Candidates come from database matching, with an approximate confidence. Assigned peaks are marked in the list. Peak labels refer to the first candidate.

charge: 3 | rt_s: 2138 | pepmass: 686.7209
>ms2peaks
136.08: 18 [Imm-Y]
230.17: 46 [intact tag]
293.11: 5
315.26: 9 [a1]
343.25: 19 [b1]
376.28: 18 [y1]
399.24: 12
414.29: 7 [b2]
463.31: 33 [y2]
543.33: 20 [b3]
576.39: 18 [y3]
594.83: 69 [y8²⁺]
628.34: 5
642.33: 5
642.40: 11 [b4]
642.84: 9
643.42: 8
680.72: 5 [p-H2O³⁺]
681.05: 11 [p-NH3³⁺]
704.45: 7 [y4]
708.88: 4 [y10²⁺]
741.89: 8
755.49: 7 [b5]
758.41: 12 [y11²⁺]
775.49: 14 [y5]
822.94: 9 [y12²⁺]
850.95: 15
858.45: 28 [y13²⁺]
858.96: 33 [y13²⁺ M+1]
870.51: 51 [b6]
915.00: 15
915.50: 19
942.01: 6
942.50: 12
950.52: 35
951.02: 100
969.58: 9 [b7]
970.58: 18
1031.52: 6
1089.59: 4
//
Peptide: (+229.16)-LAEVLDVYEAQLSK(+229.16) and a sodium ion in place of a proton (+21.982 Da), position not fixed by the fragments
Conf.: 0.90
Close rivals: -

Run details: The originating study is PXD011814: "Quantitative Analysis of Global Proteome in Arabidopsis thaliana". Source species: Arabidopsis thaliana. Recorded for this sample: material: seedling. Digestion enzyme: trypsin. Fragment spectra were generated by HCD and measured on Q Exactive.